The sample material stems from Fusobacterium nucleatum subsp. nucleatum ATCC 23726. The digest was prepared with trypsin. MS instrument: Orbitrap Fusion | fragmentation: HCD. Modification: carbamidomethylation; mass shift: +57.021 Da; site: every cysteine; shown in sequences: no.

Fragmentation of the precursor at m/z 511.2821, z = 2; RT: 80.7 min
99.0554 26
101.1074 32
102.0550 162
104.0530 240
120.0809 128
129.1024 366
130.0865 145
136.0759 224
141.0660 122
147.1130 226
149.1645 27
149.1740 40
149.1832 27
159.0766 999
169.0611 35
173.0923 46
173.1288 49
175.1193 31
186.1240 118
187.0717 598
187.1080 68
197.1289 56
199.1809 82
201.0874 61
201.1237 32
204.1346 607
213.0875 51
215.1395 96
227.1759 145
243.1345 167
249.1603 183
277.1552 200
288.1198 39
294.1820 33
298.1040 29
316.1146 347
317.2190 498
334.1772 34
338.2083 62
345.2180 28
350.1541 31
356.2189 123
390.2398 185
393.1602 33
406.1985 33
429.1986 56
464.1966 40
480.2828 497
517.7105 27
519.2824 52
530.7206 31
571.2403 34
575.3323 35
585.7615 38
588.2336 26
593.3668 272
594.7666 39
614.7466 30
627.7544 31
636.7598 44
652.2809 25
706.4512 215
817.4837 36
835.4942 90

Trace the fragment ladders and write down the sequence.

The 2+ precursor at m/z 511.2821 corresponds to a neutral mass of 1020.550 Da.

Start at 19.018 (water plus a proton) and follow the y series from the C-terminus:
y1 147.1130: +128.0952 = K
y2 204.1346: +57.0216 = G
y3 317.2190: +113.0844 = L/I
y4 480.2828: +163.0638 = Y
y5 593.3668: +113.0840 = L/I
y6 706.4512: +113.0844 = L/I
y7 835.4942: +129.0430 = E
The last y ion falls 186.06 short of MH+, which corresponds to maybe W, or A + D, or E + G; order not shown

We read the b series from the N-terminus, starting from a proton (1.007):
b ion 187.0717: +186.0644 = maybe W, or A + D, or E + G; order not shown
b ion 316.1146: +129.0429 = E
b ion 429.1986: +113.0840 = L/I

Result: [186.0644]ELLYLGK, incomplete where a mass is shown. L is written for L/I.

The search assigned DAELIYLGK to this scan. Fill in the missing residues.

186.0644 = DA (calculated 186.064)
Total: 1020.549 Da calculated, 1020.550 Da from the precursor.

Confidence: 99%
Ions assigned: a(2) at 159.0766 | y(2) at 204.1346 | b(2) at 187.0717 | y(3) at 317.2190 | y(4) at 480.2828 | y(1)-H2O at 129.1024 | b(3) at 316.1146 | y(5) at 593.3668 | y(1) at 147.1130 | imm Y at 136.0759 | y(6) at 706.4512 | internal IY at 277.1552 | internal LIY at 390.2398 | internal IY-CO at 249.1603 | internal EL at 243.1345 | imm E at 102.0550 | internal LI at 227.1759 | y(1)-NH3 at 130.0865 | internal ELI at 356.2189 | y(2)-H2O at 186.1240 | internal EL-CO at 215.1395 | y(7) at 835.4942 | internal LI-CO at 199.1809 | y(2)-NH3 at 187.1080 | internal ELI-H2O at 338.2083 | internal AE at 201.0874 | b(4) at 429.1986 | internal ELIY at 519.2824 | internal AE-CO at 173.0923 | a(3) at 288.1198 | y(7)-H2O at 817.4837 | b(2)-H2O at 169.0611 | internal YLG at 334.1772 | imm K at 101.1074 | b(3)-H2O at 298.1040 | y(6)-NH3++ at 345.2180